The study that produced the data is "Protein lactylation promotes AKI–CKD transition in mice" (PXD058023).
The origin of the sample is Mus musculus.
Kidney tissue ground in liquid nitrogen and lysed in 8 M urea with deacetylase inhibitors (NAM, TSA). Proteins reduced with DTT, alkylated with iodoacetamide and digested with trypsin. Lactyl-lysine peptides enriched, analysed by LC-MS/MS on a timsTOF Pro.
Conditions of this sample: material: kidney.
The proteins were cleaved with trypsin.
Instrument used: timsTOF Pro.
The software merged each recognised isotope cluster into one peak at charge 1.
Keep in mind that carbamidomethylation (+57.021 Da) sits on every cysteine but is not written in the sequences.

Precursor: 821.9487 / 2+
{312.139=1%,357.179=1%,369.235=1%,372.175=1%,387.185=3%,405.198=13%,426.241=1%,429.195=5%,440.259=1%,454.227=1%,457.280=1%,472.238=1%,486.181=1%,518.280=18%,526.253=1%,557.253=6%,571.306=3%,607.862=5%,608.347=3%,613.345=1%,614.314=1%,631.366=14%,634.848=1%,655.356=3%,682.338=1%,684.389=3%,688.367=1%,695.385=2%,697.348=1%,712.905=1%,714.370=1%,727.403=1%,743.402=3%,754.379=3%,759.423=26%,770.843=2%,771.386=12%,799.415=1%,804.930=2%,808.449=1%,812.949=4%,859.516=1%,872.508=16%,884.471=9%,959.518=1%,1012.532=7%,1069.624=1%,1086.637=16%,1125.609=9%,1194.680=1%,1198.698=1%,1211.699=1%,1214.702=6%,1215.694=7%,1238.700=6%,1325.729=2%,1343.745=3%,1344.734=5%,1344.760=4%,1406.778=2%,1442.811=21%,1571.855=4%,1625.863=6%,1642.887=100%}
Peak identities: 405.198 y3 +EEK, 518.280 y4 +L, 631.366 y5 +L, 759.423 y6 +Q, 872.508 y7 +L, 1086.637 y8 +K(hib), 1214.702 y9 +Q, 1343.745 y10 +E, 1442.811 y11 +V, 1571.855 y12 +E, 429.195 b4, 557.253 b5 +Q, 771.386 b6 +K(hib), 884.471 b7 +L, 1012.532 b8 +Q, 1125.609 b9 +L, 1238.700 b10 +L, 387.185 y3-H2O, 1069.624 y8-NH3, 1325.729 y10-H2O, 712.905 y11-H2O^2+, 812.949 parent-H2O^2+, 1642.887 parent, 357.179 VEQ internal, 372.175 LEE internal, 454.227 EQK(hib)-H2O internal, 472.238 EQK(hib) internal, 571.306 VEQK(hib) internal, 1344.760 y10 M+1
Candidates:
- AEVEQK(hib)LQLLEEK | 90%
Formula: C72H123N17O26; Monoisotopic mass: 1641.8825 Da; Share of listed intensity explained: 81%; Bonds covered: 10 of 12; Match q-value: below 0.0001; Taxon: Mus musculus; Measured neutral mass: 1641.883 Da; Order not fixed by the main ion series: E11-K13